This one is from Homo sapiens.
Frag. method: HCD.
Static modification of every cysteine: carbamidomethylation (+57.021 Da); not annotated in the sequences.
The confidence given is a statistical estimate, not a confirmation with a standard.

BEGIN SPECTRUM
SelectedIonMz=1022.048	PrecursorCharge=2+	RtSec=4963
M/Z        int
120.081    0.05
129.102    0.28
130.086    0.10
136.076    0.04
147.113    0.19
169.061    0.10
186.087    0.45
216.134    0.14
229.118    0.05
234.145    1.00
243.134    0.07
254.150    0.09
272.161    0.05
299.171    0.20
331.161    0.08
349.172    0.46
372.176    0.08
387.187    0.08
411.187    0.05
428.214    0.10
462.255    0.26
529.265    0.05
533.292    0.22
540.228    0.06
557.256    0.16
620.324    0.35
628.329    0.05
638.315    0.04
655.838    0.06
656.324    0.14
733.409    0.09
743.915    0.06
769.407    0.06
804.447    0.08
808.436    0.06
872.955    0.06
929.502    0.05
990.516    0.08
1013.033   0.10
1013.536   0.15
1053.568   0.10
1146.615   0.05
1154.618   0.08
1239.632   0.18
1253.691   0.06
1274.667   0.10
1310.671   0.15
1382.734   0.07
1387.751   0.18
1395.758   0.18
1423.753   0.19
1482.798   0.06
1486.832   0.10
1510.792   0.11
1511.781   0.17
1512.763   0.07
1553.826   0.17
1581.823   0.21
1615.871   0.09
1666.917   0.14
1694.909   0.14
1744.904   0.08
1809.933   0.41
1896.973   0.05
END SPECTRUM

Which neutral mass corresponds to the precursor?
A neutral mass of 2042.081 Da follows from (m/z − 1.00728) × 2.

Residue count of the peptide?
19 residues.

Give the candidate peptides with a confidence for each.
ANIEEVLQRGEALSALDSK 99%

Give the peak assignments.
y1	147.113
y2	234.145
y3	349.172
y4	462.255
y5	533.292
y6	620.324
y7	733.409
y8	804.447
y10	990.516
y11	1146.615
y12	1274.667
y13	1387.751
y14	1486.832
y14^2	743.915
y15	1615.871
y15^2	808.436
y16	1744.904
y16^2	872.955
y17^2	929.502
b2	186.087
b3	299.171
b4	428.214
b5	557.256
b6	656.324
b7	769.407
b9	1053.568
b11	1239.632
b12	1310.671
b12^2	655.838
b13	1423.753
b14	1510.792
b15	1581.823
b16	1694.909
b17	1809.933
b18	1896.973
y1-18	129.102
y1-17	130.086
y2-18	216.134
y3-18	331.161
b2-17	169.061
b4-17	411.187
b5-17	540.228
b6-18	638.315
a5	529.265
a6	628.329
a13	1395.758
a14	1482.798
a15	1553.826
a16	1666.917
precursor-18^2	1013.033
internal-EV	229.118
internal-IE	243.134
internal-ALS-18	254.150
internal-ALS	272.161
internal-IEE	372.176
internal-SALD	387.187
precursor-18^2 M+1	1013.536

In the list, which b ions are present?
b2, b3, b4, b5, b6, b7, b9, b11, b12, b13, b14, b15, b16, b17 and b18.

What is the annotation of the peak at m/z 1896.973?
m/z 1896.973 is labelled b18, which refers to the first 18 residues (ANIEEVLQRGEALSALDS), charge 1+.